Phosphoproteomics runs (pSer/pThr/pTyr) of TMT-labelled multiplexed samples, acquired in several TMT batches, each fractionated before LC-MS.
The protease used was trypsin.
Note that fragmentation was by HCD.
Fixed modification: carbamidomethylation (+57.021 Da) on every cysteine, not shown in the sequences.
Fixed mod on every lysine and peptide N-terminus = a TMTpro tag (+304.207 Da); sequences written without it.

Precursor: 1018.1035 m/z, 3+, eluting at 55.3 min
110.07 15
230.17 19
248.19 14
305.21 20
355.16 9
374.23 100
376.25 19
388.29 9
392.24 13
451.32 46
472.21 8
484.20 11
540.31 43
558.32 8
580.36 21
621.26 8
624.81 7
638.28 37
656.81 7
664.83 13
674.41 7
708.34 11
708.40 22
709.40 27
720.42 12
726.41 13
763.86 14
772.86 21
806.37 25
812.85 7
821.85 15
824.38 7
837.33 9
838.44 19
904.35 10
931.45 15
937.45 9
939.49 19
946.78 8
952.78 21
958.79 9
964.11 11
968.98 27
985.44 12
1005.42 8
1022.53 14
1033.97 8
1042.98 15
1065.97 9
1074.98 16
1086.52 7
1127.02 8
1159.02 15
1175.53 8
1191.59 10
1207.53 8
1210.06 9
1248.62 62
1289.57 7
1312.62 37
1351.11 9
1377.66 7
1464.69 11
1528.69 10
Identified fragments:
imm(H) 110.07
tag ion 305.21
int PQE 355.16
y1 451.32
b1 472.21
int PQEE 484.20
y2 580.36
int PQEEH 621.26
y8-CH4SO(2+) 624.81
b3-H3PO4 638.28
y8(2+) 656.81
y3 709.40
b5-H3PO4 806.37
b12-H3PO4(2+) 821.85
y11-H2O(2+) 824.38
y4 838.44
b5 904.35
y5 939.49
prec-H3PO4(3+) 985.44
y6-CH4SO 1022.53
y15-CH4SO(2+) 1042.98
y15-H2O(2+) 1065.97
y15(2+) 1074.98
y6 1086.52
y17-CH4SO(2+) 1127.02
y17(2+) 1159.02
y8-CH4SO 1248.62
b9-H3PO4 1289.57
y8 1312.62
y9-CH4SO 1377.66
y10-CH4SO 1464.69
y10 1528.69
Top candidate: S[Phospho]PS[Phospho]PAPQEEHSEPEM[Oxidation]TEEEK (very strong)
Modifications: phosphorylation on S1, phosphorylation on S3 and oxidation on M15
Molecular formula: C109[13C]14H194N26[15N]4O53P2S
Calculated monoisotopic mass: 3051.2955 Da
Explained intensity: 51%
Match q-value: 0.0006
Residues whose order the peaks leave open: P2-S3, P4-A5, P6-H10, S11-E12, P13-E14